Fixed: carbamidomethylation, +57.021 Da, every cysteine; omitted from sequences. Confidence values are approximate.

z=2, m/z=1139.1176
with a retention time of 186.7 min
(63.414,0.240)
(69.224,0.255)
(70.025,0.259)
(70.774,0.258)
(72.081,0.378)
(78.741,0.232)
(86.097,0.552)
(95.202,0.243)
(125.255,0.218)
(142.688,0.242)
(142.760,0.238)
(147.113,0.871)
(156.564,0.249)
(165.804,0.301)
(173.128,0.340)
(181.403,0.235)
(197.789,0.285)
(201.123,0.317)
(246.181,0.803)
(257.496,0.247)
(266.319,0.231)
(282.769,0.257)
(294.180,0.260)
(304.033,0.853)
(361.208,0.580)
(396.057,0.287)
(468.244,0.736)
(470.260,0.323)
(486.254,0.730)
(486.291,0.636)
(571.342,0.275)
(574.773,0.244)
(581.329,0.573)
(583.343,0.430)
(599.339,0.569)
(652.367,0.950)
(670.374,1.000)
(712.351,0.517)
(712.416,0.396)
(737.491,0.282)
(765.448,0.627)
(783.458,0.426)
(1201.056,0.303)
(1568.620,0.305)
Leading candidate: SILGDIAILTGGTVFTDELDVK, good
Theoretical neutral mass: 2276.2151 Da | Mass error: +2.4 ppm | Source protein: Hsp60-like protein (CNAG_03891, J9VJ21) | Location: 313-334 | Taxon: Cryptococcus neoformans | Observed mass: 2276.221 Da | Residues the ladder does not order: S1-I2, L3-D5, L9-L19
Marked peaks:
147.113  y1 +K
246.181  y2 +V
361.208  y3 +D
201.123  b2 +SI
486.254  b5 +LGD
599.339  b6 +I
670.374  b7 +A
783.458  b8 +I
468.244  b5-H2O
581.329  b6-H2O
652.367  b7-H2O
765.448  b8-H2O
173.128  a2
571.342  a6
72.081  V immonium
86.097  L/I immonium

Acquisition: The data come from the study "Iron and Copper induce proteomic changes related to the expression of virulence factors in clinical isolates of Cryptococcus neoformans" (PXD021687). Organism(s): Cryptococcus neoformans VNI. Protease: trypsin. Spectra from Q Exactive HF.